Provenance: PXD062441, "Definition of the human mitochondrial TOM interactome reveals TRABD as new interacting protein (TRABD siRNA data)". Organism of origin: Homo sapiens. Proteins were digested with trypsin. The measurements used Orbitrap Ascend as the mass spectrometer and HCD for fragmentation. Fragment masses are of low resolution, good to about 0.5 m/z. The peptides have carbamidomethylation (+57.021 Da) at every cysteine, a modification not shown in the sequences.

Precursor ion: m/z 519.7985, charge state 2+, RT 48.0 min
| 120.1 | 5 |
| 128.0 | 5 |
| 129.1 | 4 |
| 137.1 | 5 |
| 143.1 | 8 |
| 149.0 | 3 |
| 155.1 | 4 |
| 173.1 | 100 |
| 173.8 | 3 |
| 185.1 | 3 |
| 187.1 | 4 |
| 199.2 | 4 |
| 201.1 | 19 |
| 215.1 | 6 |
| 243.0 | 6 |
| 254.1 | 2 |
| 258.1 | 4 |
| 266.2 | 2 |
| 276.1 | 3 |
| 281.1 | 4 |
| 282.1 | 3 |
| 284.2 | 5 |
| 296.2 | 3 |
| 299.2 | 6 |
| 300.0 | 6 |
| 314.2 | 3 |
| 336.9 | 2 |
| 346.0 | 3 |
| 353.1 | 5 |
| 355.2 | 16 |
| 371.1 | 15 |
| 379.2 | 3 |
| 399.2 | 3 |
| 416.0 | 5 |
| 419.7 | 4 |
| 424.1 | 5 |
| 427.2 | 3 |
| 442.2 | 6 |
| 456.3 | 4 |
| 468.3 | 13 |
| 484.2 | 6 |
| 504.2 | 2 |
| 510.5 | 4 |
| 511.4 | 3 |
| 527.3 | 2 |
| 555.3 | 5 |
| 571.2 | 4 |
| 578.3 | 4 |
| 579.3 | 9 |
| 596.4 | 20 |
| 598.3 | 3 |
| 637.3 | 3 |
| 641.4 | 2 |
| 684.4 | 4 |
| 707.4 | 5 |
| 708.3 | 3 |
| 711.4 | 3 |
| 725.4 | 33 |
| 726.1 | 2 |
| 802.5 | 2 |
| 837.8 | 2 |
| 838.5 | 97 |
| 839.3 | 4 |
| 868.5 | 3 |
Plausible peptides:
* SILEQLAEK[Label:13C(6)15N(2)] | 99%
Modifications: a heavy SILAC label on K9
Formula: C39[13C]6H79N9[15N]2O16
Calculated monoisotopic mass: 1037.5848 Da
Backbone bonds with an ion: 7 of 8
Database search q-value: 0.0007
Organism: Homo sapiens
Neutral mass: 1037.582 Da
Explained peaks:
y1-H2O 137.1
y1 155.1
a2 173.1
b2 201.1
y2-H2O 266.2
y2 284.2
b3-H2O 296.2
b3 314.2
y3 355.2
y4 468.3
b5 571.2
y5-H2O 578.3
y5-NH3 579.3
y5 596.4
b6 684.4
y6-H2O 707.4
y6 725.4
y7 838.5
y7 isotope 839.3